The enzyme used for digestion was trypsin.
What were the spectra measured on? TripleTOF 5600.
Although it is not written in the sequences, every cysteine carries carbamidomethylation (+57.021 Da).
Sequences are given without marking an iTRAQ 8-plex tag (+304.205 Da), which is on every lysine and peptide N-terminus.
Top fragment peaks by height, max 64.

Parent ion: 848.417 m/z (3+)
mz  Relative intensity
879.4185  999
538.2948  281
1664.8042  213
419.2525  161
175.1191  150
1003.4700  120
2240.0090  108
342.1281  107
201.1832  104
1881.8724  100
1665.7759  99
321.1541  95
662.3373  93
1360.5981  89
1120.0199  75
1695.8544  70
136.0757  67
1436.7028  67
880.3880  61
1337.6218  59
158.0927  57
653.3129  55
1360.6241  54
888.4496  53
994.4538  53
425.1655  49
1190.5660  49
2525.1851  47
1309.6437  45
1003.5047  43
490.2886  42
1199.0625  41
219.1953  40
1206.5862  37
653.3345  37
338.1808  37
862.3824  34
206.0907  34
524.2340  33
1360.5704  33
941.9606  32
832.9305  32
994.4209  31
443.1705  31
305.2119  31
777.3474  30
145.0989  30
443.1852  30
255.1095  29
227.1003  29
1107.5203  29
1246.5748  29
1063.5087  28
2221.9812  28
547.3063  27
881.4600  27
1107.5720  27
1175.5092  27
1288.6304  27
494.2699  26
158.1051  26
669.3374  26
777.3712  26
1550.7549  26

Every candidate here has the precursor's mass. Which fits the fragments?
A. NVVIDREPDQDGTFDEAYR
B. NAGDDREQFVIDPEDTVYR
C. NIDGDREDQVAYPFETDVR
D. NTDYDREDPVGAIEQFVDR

Answer: B, NAGDDREQFVIDPEDTVYR.

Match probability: 0.99
Fragment ions:
| m/z | ion |
|---|---|
| 175.1191 | y1 |
| 338.1808 | y2 |
| 538.2948 | y4 |
| 653.3345 | y5 |
| 879.4185 | y7 |
| 994.4538 | y8 |
| 1107.5203 | y9 |
| 1206.5862 | y10 |
| 1881.8724 | y15 |
| 419.2525 | b1 |
| 490.2886 | b2 |
| 547.3063 | b3 |
| 662.3373 | b4 |
| 777.3712 | b5 |
| 1190.5660 | b8 |
| 1337.6218 | b9 |
| 1436.7028 | b10 |
| 1664.8042 | b12 |
| 1003.4700 | b15++ |
| 158.0927 | y1-NH3 |
| 321.1541 | y2-NH3 |
| 862.3824 | y7-NH3 |
| 1309.6437 | a9 |
| 227.1003 | internal PE |
| 342.1281 | internal DPE |
| 136.0757 | imm(Y) |
| 305.2119 | intact tag |